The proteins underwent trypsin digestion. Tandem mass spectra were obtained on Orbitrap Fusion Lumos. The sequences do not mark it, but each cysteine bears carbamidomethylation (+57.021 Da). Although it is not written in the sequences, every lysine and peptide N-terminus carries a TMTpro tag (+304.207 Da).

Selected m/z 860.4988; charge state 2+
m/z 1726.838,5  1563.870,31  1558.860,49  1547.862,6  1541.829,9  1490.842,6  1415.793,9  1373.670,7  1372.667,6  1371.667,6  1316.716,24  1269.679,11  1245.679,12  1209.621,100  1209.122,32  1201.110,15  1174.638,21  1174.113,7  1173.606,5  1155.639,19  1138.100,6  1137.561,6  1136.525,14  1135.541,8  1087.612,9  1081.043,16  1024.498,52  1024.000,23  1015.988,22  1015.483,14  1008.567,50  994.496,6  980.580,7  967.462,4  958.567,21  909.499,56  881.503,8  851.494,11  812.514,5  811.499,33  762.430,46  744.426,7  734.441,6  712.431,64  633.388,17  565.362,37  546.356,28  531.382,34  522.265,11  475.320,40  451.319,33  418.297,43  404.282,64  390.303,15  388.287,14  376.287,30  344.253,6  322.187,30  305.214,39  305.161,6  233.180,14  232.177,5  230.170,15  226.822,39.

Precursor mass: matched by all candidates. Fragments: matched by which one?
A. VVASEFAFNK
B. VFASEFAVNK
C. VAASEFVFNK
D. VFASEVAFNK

C, that is, VAASEFVFNK.

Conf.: almost certain, 99%
Explained peaks: y1 451.32 | y2 565.36 | y3 712.43 | y4 811.50 | y5 958.57 | y6 1087.61 | y7 1174.64 | y8 1245.68 | y9 1316.72 | b1 404.28 | b2 475.32 | b3 546.36 | b4 633.39 | b5 762.43 | b6 909.50 | b7 1008.57 | b8 1155.64 | b9 1269.68 | b5-H2O 744.43 | a1 376.29 | a5 734.44 | a6 881.50 | parent-H2O 2+ 851.49 | tag ion 305.21